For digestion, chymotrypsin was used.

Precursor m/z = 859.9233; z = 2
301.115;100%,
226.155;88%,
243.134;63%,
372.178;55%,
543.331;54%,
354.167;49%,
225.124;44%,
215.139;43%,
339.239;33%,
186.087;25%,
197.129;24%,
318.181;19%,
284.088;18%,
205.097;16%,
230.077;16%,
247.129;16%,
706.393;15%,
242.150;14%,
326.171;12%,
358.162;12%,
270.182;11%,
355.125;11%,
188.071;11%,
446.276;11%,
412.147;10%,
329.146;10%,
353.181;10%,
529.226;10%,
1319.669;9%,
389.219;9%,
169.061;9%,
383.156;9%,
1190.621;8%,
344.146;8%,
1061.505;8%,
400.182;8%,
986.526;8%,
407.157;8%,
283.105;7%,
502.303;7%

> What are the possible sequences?
ANDVELQQDYPKLW
Assignment confidence: confident

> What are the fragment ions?
b3 301.115
y4 543.331
int(PKL) 339.239
b2 186.087
y2 318.181
b3-NH3 284.088
y1 205.097
y5 706.393
y3 446.276
int(NDV) 329.146
b5 529.226
y10 1319.669
int(YPK) 389.219
b2-NH3 169.061
b4-NH3 383.156
y9 1190.621
int(DVE) 344.146
b4 400.182
int(QDY) 407.157
b3-H2O 283.105
int(YPKL) 502.303